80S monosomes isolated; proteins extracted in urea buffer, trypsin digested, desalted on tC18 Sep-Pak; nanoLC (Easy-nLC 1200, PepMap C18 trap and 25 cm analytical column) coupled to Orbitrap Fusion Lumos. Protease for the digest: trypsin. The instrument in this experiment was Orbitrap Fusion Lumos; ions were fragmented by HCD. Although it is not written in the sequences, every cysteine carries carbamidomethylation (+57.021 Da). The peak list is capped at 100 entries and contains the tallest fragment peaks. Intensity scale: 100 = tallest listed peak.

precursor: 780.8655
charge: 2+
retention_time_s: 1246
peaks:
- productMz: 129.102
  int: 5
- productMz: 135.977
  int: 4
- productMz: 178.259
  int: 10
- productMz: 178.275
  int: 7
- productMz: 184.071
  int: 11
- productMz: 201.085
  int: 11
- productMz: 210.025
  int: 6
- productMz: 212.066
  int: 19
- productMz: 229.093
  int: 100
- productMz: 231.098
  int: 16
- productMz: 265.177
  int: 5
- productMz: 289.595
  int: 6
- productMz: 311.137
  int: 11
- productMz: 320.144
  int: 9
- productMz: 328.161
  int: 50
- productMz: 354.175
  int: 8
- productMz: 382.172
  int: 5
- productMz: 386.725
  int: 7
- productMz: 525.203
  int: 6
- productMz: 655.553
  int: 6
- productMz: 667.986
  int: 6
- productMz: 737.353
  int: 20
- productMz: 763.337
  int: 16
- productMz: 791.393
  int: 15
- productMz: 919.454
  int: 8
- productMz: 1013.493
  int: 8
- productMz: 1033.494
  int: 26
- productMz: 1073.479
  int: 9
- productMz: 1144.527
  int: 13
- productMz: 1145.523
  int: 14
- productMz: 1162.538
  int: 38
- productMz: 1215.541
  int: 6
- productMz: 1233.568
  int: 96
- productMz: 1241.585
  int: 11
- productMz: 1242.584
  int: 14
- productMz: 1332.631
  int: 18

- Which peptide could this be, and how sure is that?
  NNVAENQSRVETEA, 0.99

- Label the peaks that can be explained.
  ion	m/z
y2-H2O	201.085
b2-NH3	212.066
b2	229.093
internal ET	231.098
b3-NH3	311.137
y3	320.144
b3	328.161
b4-NH3	382.172
y7	791.393
y8	919.454
b9	1013.493
y9	1033.494
y10-H2O	1144.527
y10-NH3	1145.523
y10	1162.538
y11-H2O	1215.541
y11	1233.568
b11	1241.585
b11 M+1	1242.584
y12	1332.631